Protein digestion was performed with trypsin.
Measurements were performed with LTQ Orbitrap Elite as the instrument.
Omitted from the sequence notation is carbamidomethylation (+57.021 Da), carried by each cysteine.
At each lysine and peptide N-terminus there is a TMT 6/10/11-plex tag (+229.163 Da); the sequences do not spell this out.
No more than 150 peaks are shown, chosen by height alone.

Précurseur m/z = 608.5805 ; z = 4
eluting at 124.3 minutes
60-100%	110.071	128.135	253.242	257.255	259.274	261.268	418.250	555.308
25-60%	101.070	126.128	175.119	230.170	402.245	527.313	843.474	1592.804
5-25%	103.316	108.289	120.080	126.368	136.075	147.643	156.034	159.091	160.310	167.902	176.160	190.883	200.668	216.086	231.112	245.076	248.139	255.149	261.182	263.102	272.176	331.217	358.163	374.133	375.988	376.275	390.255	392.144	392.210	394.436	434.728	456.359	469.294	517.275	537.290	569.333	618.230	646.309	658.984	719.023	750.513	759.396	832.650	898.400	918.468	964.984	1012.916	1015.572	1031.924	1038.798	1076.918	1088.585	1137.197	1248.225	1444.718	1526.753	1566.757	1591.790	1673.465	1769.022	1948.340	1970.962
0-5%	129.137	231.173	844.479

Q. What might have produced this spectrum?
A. TSHQFDEIQKLEDQVR (0.99)

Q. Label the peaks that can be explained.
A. 418.250 is b(2), 555.308 is b(3), 110.071 is immonium H, 128.135 is reporter ion, 230.170 is tag ion, 101.070 is immonium Q, 126.128 is reporter ion, 527.313 is a(3), 175.119 is y(1), 402.245 is y(3), 759.396 is y(6), 390.255 is a(2), 120.080 is immonium F, 331.217 is b(1), 646.309 is y(5), 517.275 is y(4), 374.133 is FDE-18 internal, 392.144 is FDE internal, 358.163 is DEI internal, 129.137 is reporter ion, 231.173 is tag ion iso1

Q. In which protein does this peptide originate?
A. Golgin subfamily B member 1 (MGAL_10B045670, A0A8B6HSS0), residues 843 to 858.